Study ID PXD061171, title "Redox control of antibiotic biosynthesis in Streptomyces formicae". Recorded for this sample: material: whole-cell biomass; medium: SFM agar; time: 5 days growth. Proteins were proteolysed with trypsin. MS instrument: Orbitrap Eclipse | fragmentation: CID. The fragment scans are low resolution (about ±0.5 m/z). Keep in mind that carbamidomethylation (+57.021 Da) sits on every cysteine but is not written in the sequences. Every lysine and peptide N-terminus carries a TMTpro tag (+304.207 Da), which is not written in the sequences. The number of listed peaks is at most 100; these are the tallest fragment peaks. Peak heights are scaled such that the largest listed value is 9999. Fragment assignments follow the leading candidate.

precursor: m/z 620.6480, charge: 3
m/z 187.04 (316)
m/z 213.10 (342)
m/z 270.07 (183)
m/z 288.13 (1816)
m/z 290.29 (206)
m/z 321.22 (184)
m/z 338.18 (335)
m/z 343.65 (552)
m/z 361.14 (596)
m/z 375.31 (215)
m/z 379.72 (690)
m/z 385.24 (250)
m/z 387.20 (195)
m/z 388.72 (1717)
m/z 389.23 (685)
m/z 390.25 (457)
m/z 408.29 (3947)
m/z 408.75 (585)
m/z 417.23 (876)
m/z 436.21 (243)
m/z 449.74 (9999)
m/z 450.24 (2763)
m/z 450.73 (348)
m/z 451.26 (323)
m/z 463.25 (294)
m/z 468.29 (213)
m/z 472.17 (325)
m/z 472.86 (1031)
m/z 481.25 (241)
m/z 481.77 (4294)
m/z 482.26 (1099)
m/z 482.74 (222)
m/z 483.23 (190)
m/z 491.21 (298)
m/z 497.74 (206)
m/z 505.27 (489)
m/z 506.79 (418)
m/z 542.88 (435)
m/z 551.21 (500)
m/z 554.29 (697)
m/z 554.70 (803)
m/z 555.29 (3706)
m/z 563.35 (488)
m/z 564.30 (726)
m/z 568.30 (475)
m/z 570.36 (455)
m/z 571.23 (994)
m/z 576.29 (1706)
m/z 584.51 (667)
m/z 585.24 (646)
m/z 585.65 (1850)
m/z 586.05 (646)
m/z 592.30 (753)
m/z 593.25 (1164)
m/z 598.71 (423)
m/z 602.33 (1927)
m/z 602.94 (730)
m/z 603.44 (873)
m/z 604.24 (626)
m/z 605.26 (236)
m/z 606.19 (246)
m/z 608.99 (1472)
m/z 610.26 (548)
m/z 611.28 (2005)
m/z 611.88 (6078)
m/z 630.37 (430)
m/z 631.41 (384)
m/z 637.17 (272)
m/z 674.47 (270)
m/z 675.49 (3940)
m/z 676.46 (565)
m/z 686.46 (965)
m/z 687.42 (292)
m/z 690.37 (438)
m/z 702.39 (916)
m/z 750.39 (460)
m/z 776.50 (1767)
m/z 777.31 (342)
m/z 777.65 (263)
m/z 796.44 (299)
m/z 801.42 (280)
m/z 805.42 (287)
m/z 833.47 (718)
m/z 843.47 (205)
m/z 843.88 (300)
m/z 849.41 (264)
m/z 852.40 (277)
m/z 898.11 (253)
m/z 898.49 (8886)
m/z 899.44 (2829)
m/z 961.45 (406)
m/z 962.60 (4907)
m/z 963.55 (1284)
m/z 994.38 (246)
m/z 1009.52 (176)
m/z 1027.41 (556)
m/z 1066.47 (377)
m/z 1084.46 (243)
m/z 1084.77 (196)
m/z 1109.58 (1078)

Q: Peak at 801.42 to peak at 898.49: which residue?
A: The gap is 97.07, which matches proline (P), residue mass 97.05.

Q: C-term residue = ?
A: Arginine (R).

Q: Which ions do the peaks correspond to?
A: y6 (686.46) | y7 (801.42) | y8 (898.49) | y8++ (449.74) | y10 (1084.46) | y10++ (542.88) | y11++ (593.25) | b3 (576.29) | b4 (675.49) | b5 (776.50) | b6 (833.47) | b7 (962.60) | b7++ (481.77) | b7-H2O++ (472.86) | b4 isotope (676.46) | y6 isotope (687.42) | b5 isotope (777.31) | y8 isotope (899.44) | b7 isotope (963.55)

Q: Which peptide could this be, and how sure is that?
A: EAAVTGEPDPDLGER
ID confidence: high

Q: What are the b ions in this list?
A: b3, b4, b5, b6 and b7.

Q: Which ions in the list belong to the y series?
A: y6, y7, y8, y10 and y11.

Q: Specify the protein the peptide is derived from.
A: Acyl-CoA synthetase (J4032_28815, A0ABY3WTX7), residues 421 to 435 (shared; other genes: 1).

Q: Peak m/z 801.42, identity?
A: The ion y7 accounts for m/z 801.42: the last 7 residues (DPDLGER), charge 1+.